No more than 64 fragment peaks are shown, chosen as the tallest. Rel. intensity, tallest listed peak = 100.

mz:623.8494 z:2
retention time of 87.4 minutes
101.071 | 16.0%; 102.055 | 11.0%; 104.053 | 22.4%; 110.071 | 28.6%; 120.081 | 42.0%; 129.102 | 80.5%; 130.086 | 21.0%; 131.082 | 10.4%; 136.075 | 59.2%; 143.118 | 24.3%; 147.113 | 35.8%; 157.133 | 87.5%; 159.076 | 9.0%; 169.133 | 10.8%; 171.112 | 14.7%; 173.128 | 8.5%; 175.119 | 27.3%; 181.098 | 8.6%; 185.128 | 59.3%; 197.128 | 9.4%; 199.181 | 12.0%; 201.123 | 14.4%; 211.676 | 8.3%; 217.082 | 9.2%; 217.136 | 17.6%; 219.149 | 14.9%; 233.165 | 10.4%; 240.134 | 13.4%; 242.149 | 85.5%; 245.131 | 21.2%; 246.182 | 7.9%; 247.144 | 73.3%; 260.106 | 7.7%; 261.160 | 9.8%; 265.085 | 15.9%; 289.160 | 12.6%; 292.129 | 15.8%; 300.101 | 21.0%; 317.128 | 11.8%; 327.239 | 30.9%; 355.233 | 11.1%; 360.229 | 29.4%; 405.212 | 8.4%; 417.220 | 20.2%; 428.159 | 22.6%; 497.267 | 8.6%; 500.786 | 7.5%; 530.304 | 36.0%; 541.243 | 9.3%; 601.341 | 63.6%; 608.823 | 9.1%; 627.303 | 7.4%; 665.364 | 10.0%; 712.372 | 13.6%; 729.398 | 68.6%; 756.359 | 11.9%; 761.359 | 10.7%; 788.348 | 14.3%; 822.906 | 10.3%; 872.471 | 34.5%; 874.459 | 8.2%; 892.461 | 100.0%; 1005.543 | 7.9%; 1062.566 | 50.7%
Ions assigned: y1 175.119; y2 289.160; y3 417.220; y4 530.304; y5 601.341; y6 729.398; y7 892.461; y8 1005.543; y9 1062.566; b2 185.128; b3 242.149; b4 355.233; y6-NH3 712.372; a2 157.133; a4 327.239; internal LG-CO 143.118; internal LG 171.112; internal YQ 292.129; internal LYQ 405.212; imm(Q) 101.071; imm(Y) 136.075
Proposed peptide: ALGLYQALQNR
Confidence in the match: 99%
Elemental formula: C55H91N17O16; Theoretical neutral mass: 1245.6830 Da; Error: +1.0 ppm; Bonds covered: 9 of 10; Observed mass: 1245.684 Da; Order taken from the database: A1-L2

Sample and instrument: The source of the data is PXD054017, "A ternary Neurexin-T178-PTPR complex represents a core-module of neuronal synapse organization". Organisms in this study: Mus musculus and Rattus norvegicus. Sample details: material: brain membrane fraction; treatment: none (input membranes); method: Q Exactive HF-X, HCD top25. Digested with trypsin. These are HCD spectra.